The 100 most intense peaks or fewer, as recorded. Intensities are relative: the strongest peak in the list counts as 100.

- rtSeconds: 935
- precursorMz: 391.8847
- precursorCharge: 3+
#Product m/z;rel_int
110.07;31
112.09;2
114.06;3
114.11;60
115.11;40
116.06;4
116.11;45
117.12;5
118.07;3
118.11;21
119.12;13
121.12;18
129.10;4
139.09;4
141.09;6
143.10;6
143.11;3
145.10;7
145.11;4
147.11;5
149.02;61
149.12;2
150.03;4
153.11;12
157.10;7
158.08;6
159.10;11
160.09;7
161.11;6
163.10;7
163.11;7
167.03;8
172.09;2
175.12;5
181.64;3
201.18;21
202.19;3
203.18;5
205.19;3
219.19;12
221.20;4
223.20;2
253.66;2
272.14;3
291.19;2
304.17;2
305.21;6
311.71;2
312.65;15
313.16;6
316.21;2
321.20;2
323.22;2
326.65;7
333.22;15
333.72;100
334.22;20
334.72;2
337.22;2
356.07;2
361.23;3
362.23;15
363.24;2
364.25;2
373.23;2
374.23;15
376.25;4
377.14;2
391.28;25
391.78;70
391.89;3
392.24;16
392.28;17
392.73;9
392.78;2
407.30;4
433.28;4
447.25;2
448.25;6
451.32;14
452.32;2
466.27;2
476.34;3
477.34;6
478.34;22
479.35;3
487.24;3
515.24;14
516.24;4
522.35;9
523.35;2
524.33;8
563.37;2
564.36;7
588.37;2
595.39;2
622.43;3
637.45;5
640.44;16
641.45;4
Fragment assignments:
* 451.32 = y1 +K[iTRAQ8plex]
* 522.35 = y2 +A
* 272.14 = b2 +RD
* 515.24 = b4 +WG
* 326.65 = b5^2 +H
* 487.24 = a4
* 110.07 = immonium H
* 112.09 = immonium R-NH3
* 114.11 = reporter ion
* 115.11 = reporter ion
* 116.11 = reporter ion
* 117.12 = reporter ion
* 118.11 = reporter ion
* 119.12 = reporter ion
* 121.12 = reporter ion
* 452.32 = y1 M+1
* 516.24 = b4 M+1
* 523.35 = y2 M+1
Call: RDWGHAK[iTRAQ8plex] (prob. 35%); alternatively another sequence or form (prob. 65%)

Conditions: The sample was sourced from Penaeus vannamei. Shrimp (Penaeus vannamei) were injected with dsRNA against interferon regulatory factor (PvIRF) or control EGFP dsRNA, then infected with white spot syndrome virus 12 h later. Hepatopancreas was collected 12 h after infection, pooled into three subgroups per group, and profiled by iTRAQ quantitative proteomics. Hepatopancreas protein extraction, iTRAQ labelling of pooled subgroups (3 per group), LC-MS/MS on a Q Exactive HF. Sample conditions: material: hepatopancreas; treatment: white spot syndrome virus infection; time: 12 h post infection. Peptides were produced with trypsin as the protease. MS used: Q Exactive HF.